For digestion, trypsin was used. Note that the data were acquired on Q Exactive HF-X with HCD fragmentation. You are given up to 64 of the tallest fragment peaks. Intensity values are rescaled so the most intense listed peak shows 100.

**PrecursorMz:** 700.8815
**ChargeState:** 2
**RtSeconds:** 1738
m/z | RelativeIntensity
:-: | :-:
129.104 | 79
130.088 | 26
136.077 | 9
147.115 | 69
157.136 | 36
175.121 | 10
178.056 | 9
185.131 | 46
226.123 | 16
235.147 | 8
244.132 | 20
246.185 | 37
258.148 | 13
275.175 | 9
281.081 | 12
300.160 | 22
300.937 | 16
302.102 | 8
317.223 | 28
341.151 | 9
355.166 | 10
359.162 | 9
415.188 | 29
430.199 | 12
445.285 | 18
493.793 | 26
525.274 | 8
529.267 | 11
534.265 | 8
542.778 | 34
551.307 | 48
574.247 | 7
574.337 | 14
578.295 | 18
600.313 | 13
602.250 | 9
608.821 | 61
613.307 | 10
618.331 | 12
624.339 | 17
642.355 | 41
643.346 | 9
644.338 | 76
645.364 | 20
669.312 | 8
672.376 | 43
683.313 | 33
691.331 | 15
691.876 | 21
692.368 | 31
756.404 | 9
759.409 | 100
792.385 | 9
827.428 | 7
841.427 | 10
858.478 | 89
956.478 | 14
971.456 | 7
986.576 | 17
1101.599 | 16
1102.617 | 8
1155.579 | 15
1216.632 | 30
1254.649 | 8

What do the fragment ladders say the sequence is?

Given a precursor m/z of 700.8815 and a charge of 2+, the neutral mass equals 1399.748 Da.

y fragments, read from the C-terminus, starting with one water and one proton (19.018):
y1 147.115: +128.097 = K
y2 246.185: +99.070 = V
y3 317.223: +71.038 = A
y4 445.285: +128.062 = Q
y6 645.364: +200.079 = a gap that fits A + E, or C + P (order open)
y7 759.409: +114.045 = N
y8 858.478: +99.069 = V
y9 986.576: +128.098 = K
y10 1101.599: +115.023 = D
y11 1216.632: +115.033 = D
MH+ exceeds the last y ion by 184.12, corresponding to a gap that fits A + L/I (order open)

b series, read from the N-terminus, beginning at a proton (1.007):
b2 185.131: +184.124 = a gap that fits A + L/I (order open)
b3 300.160: +115.029 = D
b4 415.188: +115.028 = D
b6 642.355: +227.167 = a gap that fits K + V (order open)
b7 756.404: +114.049 = N
b9 956.478: +200.074 = a gap that fits A + E, or C + P (order open)
b11 1155.579: +199.101 = a gap that fits A + Q (order open)
b12 1254.649: +99.070 = V
Step from the final b ion to the whole peptide (MH+ - H2O): 128.10 = K

Sequence with mass gaps: (184.124 Da)DDKVN(200.074 Da)QAVK.

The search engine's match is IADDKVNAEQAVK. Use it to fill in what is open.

184.124 Da is IA, whose residues add up to 184.121.
200.074 Da is AE, whose residues add up to 200.080.
The whole peptide comes to 1399.731 Da, against 1399.748 measured.

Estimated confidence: high
What each peak is: y1-H2O = 129.104, y1-NH3 = 130.088, y1 = 147.115, a2 = 157.136, b2 = 185.131, internal DK = 244.132, y2 = 246.185, b3 = 300.160, internal ADD = 302.102, y3 = 317.223, internal DDK = 359.162, b4 = 415.188, internal ADDK = 430.199, y4 = 445.285, y9^2+ = 493.793, b5-H2O = 525.274, b10-NH3^2+ = 534.265, b10^2+ = 542.778, y10^2+ = 551.307, b11^2+ = 578.295, y11-NH3^2+ = 600.313, y11^2+ = 608.821, b6-H2O = 624.339, b6 = 642.355, y12^2+ = 644.338, y6 = 645.364, prec-H2O^2+ = 691.876, prec-NH3^2+ = 692.368, b7 = 756.404, y7 = 759.409, y8 = 858.478, b9 = 956.478, y9 = 986.576, y10 = 1101.599, b11 = 1155.579, y11 = 1216.632, b12 = 1254.649